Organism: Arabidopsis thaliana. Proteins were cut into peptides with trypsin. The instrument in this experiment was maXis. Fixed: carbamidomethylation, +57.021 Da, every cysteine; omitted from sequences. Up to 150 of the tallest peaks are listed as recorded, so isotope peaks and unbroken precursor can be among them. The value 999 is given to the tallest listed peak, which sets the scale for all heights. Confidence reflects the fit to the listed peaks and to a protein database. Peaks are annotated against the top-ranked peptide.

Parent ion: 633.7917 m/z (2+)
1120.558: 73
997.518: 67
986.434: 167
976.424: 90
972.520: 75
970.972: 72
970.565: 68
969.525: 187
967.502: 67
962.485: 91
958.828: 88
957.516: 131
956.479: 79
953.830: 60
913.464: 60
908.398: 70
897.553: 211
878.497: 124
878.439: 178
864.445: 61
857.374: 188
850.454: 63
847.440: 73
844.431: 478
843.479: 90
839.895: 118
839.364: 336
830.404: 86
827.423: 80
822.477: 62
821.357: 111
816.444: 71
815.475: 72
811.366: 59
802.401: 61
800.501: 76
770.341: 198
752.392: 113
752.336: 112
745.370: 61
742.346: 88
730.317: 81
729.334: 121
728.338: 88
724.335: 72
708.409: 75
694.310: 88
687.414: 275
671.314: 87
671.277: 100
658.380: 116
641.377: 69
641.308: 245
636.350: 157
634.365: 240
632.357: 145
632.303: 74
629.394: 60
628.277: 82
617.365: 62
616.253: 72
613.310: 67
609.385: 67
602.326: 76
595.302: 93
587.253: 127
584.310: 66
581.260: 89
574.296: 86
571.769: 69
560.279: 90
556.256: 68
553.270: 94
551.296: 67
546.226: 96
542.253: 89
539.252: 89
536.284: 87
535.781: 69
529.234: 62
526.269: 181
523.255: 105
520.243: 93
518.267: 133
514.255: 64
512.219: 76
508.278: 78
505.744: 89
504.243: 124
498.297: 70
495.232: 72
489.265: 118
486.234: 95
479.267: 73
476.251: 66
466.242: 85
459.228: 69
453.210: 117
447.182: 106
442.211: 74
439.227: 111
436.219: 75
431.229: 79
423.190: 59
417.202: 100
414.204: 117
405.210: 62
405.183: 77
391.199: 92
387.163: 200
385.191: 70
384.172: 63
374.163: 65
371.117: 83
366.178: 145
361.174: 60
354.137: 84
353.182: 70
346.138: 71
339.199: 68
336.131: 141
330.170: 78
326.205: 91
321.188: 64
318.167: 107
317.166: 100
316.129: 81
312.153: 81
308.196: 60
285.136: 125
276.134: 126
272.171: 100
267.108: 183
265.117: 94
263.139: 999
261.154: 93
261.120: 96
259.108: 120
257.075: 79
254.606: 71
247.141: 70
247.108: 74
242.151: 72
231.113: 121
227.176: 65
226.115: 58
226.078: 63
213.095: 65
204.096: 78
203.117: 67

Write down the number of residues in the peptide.
10 amino acid residues.

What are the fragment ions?
263.139: y2, 405.183: b3, 504.243: b4, 641.308: b5, 770.341: b6, 857.374: b7, 259.108: b2-H2O, 387.163: b3-H2O, 486.234: b4-H2O, 312.153: b5-H2O++, 752.336: b6-H2O, 839.364: b7-H2O, 986.434: b8-H2O, 542.253: b9-H2O++, 476.251: a4, 613.310: a5, 742.346: a6, 336.131: int HES-H2O, 354.137: int HES, 366.178: int VHE, 453.210: int VHES

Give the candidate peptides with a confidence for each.
EFQVHESFPF 0.99

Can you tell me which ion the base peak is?
Ion y2 is the peak at m/z 263.139: the last 2 residues (PF), charge 1+.

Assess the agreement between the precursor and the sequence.
m/z calculated: 633.7931. Resulting error: -2.2 ppm.